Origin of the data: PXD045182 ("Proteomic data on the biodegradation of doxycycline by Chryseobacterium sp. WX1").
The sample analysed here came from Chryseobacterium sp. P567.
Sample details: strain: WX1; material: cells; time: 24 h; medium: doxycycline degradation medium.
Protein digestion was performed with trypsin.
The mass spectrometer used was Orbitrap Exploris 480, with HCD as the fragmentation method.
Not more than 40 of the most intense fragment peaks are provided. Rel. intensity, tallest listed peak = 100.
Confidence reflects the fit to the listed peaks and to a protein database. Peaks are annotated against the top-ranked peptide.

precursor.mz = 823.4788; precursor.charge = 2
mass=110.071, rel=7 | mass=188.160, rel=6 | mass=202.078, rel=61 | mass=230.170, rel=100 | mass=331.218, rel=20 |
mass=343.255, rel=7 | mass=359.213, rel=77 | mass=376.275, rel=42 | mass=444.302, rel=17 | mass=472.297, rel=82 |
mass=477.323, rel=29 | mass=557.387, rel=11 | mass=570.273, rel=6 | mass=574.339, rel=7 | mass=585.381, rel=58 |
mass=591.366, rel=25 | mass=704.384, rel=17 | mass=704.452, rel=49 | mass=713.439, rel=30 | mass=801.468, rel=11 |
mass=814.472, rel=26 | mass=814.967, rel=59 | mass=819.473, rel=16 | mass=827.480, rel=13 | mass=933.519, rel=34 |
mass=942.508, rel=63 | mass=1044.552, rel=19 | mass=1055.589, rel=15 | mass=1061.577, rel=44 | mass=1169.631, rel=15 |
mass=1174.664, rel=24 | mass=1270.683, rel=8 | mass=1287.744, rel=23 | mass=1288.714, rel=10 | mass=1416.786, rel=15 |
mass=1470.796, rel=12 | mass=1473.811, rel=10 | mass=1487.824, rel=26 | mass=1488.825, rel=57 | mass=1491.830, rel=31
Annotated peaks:
ion	m/z
y1 +K[TMT6plex]	376.275
y2 +T	477.323
y3 +N	591.366
y4 +L	704.452
y5 +D	819.473
y6 +N	933.519
y7 +Q	1061.577
y8 +I	1174.664
y9 +L	1287.744
b1 +[TMT6plex]-E	359.213
b2 +L	472.297
b3 +I	585.381
b4 +Q	713.439
b5 +N	827.480
b6 +D	942.508
b7 +L	1055.589
b8 +N	1169.631
b9 +T	1270.683
y3-NH3	574.339
y5-H2O	801.468
y7-NH3	1044.552
a1	331.218
a2	444.302
a3	557.387
p-H2O^2+	814.472
p-NH3^2+	814.967
intact tag	230.170
Proposed sequence: [TMT6plex]-ELIQNDLNTK[TMT6plex] (confident)
Modified residues: a TMT 6/10/11-plex tag on the N-terminus and a TMT 6/10/11-plex tag on K10
Calculated monoisotopic mass: 1644.9452 Da
Mass error: -1.3 ppm
Neutral mass: 1644.943 Da
Stretches of unproven order: none